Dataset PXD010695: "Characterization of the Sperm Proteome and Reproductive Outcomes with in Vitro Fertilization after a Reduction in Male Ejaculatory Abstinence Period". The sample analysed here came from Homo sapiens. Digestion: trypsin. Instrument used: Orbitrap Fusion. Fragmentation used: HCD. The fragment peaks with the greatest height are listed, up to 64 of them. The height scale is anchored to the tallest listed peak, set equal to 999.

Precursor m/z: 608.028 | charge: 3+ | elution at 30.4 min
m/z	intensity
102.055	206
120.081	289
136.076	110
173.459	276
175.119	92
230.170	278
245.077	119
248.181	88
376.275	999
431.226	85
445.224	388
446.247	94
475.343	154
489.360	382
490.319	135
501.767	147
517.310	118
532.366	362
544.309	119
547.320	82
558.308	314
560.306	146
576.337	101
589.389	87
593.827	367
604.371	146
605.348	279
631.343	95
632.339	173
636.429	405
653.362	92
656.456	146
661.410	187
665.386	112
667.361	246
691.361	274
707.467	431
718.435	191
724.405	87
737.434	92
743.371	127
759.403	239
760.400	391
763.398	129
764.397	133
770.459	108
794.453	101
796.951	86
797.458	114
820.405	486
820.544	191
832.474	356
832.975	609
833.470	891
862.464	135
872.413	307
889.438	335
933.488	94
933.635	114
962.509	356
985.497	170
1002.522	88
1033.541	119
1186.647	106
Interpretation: [TMT6plex]-MNREEILAFIK[TMT6plex]
Probability: 0.98
PTMs: a TMT 6/10/11-plex tag on the N-terminus and a TMT 6/10/11-plex tag on K11
Monoisotopic mass: 1821.0588 Da
Backbone bonds with an ion: 7 of 10
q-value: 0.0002
Protein: Geranylgeranyl transferase type-2 subunit beta (RABGGTB, P53611)
Residues: 66-76
Neutral mass: 1821.062 Da
Order taken from the database: M1-E4
Fragment assignments: imm E (102.055), imm F (120.081), intact tag (230.170), y1 (376.275), b5^2 (445.224), y2 (489.360), b6^2 (501.767), b7^2 (558.308), b8^2 (593.827), y3 (636.429), b9^2 (667.361), y4 (707.467), b4-17 (743.371), b4 (760.400), y5 (820.544), b5-17 (872.413), b5 (889.438), y6 (933.635), b6-17 (985.497), b6 (1002.522), b8 (1186.647)